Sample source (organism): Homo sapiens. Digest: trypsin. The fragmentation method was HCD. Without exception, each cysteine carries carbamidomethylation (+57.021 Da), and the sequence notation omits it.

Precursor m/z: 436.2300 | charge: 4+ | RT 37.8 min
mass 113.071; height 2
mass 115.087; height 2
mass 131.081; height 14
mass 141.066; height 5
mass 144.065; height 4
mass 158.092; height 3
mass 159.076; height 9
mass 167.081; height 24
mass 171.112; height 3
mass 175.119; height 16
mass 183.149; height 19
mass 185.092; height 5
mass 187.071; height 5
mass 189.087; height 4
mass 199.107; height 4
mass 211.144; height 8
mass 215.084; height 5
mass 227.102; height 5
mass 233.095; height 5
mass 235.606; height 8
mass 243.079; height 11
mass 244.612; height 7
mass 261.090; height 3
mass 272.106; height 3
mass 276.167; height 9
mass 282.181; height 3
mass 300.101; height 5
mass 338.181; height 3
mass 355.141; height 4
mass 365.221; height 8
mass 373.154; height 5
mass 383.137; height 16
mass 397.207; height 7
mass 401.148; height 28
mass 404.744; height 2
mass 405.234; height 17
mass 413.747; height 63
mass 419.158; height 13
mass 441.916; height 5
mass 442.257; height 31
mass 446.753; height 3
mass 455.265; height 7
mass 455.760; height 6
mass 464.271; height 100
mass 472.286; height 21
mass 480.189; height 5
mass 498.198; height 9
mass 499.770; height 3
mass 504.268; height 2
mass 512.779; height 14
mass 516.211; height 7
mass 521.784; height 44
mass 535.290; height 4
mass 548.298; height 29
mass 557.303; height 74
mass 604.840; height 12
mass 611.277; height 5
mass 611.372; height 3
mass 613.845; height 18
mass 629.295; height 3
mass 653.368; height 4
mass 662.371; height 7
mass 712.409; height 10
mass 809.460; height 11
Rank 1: EMGTPLADTPTRPVTR
Reliability: 90%
Mods: none
Matched intensity: 81%
Bond coverage: 11 of 15
Protein: Dihydropyrimidinase-related protein 5 (DPYSL5, Q9BPU6)
Taxon: Homo sapiens
Annotation: 131.081 int GT-CO, 141.066 int GT-H2O, 158.092 y1-NH3, 159.076 int GT, 171.112 int TP-CO, 175.119 y1, 183.149 int PL-CO, 187.071 int AD, 199.107 int TP, 211.144 int PL, 233.095 a2, 243.079 b2-H2O, 261.090 b2, 276.167 y2, 282.181 int PLA, 300.101 b3-H2O, 365.221 y6++, 397.207 int PLAD, 401.148 b4-H2O, 404.744 y7-H2O++, 405.234 y7-NH3++, 413.747 y7++, 419.158 b4, 441.916 y12+++, 455.265 y4-NH3, 455.760 y8-NH3++, 464.271 y8++, 472.286 y4, 498.198 b5-H2O, 512.779 y9-H2O++, 516.211 b5, 521.784 y9++, 548.298 y10-H2O++, 557.303 y10++, 604.840 y11-H2O++, 613.845 y11++, 629.295 b6, 653.368 y12-H2O++, 662.371 y12++, 712.409 y6-NH3, 809.460 y7-NH3